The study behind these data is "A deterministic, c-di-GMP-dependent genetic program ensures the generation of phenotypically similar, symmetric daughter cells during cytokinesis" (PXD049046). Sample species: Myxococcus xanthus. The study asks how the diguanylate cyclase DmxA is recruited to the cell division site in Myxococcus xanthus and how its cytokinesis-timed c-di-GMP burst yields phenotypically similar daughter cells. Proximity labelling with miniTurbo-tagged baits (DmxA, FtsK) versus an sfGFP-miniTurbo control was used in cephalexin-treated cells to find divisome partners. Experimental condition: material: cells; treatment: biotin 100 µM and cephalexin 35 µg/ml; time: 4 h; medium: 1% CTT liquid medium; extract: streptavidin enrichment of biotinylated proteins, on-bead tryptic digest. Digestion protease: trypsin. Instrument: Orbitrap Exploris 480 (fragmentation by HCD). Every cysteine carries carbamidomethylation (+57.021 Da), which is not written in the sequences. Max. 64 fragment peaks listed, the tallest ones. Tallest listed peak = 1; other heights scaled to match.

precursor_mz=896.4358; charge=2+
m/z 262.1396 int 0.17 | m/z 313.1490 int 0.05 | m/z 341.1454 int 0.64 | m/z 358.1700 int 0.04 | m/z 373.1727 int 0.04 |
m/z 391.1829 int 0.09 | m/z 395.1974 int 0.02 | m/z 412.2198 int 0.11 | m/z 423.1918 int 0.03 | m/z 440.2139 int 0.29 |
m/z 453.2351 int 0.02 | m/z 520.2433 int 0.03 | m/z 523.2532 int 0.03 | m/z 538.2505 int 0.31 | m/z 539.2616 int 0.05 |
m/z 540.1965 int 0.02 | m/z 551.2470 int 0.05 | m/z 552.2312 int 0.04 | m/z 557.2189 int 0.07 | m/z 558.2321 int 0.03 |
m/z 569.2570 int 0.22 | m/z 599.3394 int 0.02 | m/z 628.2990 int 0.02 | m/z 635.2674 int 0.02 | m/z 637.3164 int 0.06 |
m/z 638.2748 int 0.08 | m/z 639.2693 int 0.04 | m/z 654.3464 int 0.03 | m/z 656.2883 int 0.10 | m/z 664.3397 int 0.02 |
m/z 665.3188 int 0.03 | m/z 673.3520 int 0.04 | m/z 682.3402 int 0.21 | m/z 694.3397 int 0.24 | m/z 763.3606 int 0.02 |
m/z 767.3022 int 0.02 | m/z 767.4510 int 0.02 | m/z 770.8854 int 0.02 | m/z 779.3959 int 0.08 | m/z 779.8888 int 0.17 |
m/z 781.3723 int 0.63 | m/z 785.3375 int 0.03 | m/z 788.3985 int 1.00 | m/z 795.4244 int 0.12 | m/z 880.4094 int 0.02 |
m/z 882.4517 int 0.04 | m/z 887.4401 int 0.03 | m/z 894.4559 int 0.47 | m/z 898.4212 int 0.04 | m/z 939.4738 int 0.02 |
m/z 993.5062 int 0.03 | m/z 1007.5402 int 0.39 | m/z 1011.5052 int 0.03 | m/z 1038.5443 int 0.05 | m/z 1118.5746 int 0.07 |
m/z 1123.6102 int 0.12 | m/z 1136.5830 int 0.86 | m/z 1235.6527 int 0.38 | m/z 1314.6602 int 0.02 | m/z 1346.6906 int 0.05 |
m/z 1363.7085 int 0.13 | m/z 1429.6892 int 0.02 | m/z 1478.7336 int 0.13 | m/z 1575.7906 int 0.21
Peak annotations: [(262.1396, "y2"), (391.1829, "y3"), (538.2505, "y4"), (637.3164, "y5"), (694.3397, "y6"), (781.3723, "y7"), (894.4559, "y8"), (1007.5402, "y9"), (1136.5830, "y10"), (1235.6527, "y11"), (1363.7085, "y12"), (1478.7336, "y13"), (1575.7906, "y14"), (788.3985, "y14++"), (557.2189, "b5"), (656.2883, "b6"), (785.3375, "b7"), (898.4212, "b8"), (1011.5052, "b9"), (373.1727, "y3-H2O"), (520.2433, "y4-H2O"), (763.3606, "y7-H2O"), (1118.5746, "y10-H2O"), (1346.6906, "y12-NH3"), (673.3520, "y12-H2O++"), (779.3959, "y14-H2O++"), (779.8888, "y14-NH3++"), (540.1965, "b5-NH3"), (638.2748, "b6-H2O"), (880.4094, "b8-H2O"), (341.1454, "PDQ internal"), (440.2139, "PDQV internal"), (569.2570, "PDQVE internal"), (682.3402, "PDQVEI internal")]
Suggested sequence: SEPDQVEILSGVFEDK, 0.50; SEPDQVELLSGVFEDK, 0.50
Leucine and isoleucine cannot be told apart here.
Precursor neutral mass: 1790.857 Da